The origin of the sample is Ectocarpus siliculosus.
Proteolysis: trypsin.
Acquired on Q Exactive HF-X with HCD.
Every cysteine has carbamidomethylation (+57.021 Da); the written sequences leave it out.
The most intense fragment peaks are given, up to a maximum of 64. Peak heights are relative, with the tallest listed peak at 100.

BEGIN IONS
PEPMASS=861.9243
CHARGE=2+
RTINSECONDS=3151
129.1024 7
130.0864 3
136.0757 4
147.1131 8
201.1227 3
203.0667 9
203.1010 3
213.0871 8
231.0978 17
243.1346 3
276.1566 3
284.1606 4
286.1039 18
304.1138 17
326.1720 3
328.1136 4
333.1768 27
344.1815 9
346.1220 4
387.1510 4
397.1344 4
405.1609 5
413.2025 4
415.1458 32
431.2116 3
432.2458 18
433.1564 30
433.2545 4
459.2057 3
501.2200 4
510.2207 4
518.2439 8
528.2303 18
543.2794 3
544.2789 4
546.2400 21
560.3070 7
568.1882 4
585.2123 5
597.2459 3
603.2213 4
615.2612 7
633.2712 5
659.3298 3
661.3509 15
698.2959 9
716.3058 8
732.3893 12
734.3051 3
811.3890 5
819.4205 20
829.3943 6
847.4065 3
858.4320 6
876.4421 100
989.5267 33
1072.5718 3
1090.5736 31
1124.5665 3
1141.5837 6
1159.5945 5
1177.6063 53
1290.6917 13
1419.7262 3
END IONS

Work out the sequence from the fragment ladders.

For precursor m/z 861.9243 and charge 2+: neutral mass 1721.834 Da.

We read the y series from the C-terminus, starting from water plus a proton (19.018):
y1 147.1131: +128.0953 = K
y2 276.1566: +129.0435 = E
y3 333.1768: +57.0202 = G
y4 432.2458: +99.0690 = V
y5 560.3070: +128.0612 = Q
y6 661.3509: +101.0439 = T
y7 732.3893: +71.0384 = A
y8 819.4205: +87.0312 = S
y9 876.4421: +57.0216 = G
y10 989.5267: +113.0846 = L/I
y11 1090.5736: +101.0469 = T
y12 1177.6063: +87.0327 = S
y13 1290.6917: +113.0854 = L/I
y14 1419.7262: +129.0345 = E
From the final y ion to the full peptide (MH+): 303.12 = a gap that this step does not resolve

The b ions, taken from the N-terminus, build up from a proton (1.007):
b2 203.0667: +202.0594 = tentatively A + M, or D + S, order unknown
b3 304.1138: +101.0471 = T
b4 433.1564: +129.0426 = E
b5 546.2400: +113.0836 = L/I
b6 633.2712: +87.0312 = S
b8 847.4065: +214.1353 = tentatively L/I + T, order unknown

What the steps support is <202.0594>TELSTLGSATQVGEK; they leave the rest open. L stands for leucine or isoleucine, which have the same mass.

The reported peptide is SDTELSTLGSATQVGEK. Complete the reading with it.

- SD: calculated 202.059, observed 202.0594
The whole peptide comes to 1721.832 Da, against 1721.834 measured.

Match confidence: secure, 99%
Explained peaks: [(147.1131, "y1"), (276.1566, "y2"), (333.1768, "y3"), (432.2458, "y4"), (560.3070, "y5"), (661.3509, "y6"), (732.3893, "y7"), (819.4205, "y8"), (876.4421, "y9"), (989.5267, "y10"), (1090.5736, "y11"), (1177.6063, "y12"), (1290.6917, "y13"), (1419.7262, "y14"), (203.0667, "b2"), (304.1138, "b3"), (433.1564, "b4"), (546.2400, "b5"), (633.2712, "b6"), (847.4065, "b8"), (129.1024, "y1-H2O"), (130.0864, "y1-NH3"), (543.2794, "y5-NH3"), (858.4320, "y9-H2O"), (1072.5718, "y11-H2O"), (1159.5945, "y12-H2O"), (286.1039, "b3-H2O"), (415.1458, "b4-H2O"), (528.2303, "b5-H2O"), (615.2612, "b6-H2O"), (716.3058, "b7-H2O"), (829.3943, "b8-H2O"), (405.1609, "a4"), (518.2439, "a5"), (201.1227, "internal LS"), (203.1010, "internal TE-CO"), (213.0871, "internal TE-H2O"), (231.0978, "internal TE"), (243.1346, "internal EL"), (326.1720, "internal TEL-H2O"), (328.1136, "internal DTE-H2O"), (344.1815, "internal TEL"), (346.1220, "internal DTE"), (431.2116, "internal TELS"), (459.2057, "internal DTEL")]